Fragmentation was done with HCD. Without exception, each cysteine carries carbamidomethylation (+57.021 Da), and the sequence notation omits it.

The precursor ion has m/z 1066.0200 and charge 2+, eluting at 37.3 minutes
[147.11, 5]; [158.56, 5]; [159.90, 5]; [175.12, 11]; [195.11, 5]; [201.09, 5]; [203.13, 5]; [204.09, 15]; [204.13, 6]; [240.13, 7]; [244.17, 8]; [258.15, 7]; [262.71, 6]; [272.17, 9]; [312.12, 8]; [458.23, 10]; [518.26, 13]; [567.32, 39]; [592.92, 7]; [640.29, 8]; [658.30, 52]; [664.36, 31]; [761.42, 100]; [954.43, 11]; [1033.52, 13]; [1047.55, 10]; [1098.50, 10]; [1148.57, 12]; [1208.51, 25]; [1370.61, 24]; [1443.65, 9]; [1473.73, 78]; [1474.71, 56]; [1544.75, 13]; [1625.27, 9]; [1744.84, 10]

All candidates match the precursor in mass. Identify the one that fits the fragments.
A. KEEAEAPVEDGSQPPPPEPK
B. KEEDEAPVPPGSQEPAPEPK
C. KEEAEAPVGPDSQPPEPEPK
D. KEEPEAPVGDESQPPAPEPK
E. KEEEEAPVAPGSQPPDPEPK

Answer A: KEEAEAPVEDGSQPPPPEPK.

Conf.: very strong, 99%
Explained peaks: 147.11 -> y1; 244.17 -> y2; 567.32 -> y5; 664.36 -> y6; 761.42 -> y7; 1033.52 -> y10; 1148.57 -> y11; 1473.73 -> y14; 1544.75 -> y15; 1744.84 -> y17; 258.15 -> b2; 458.23 -> b4; 658.30 -> b6; 1098.50 -> b10; 1370.61 -> b13; 240.13 -> b2-H2O; 640.29 -> b6-H2O; 195.11 -> int(PP); 201.09 -> int(EA); 518.26 -> int(PPPPE)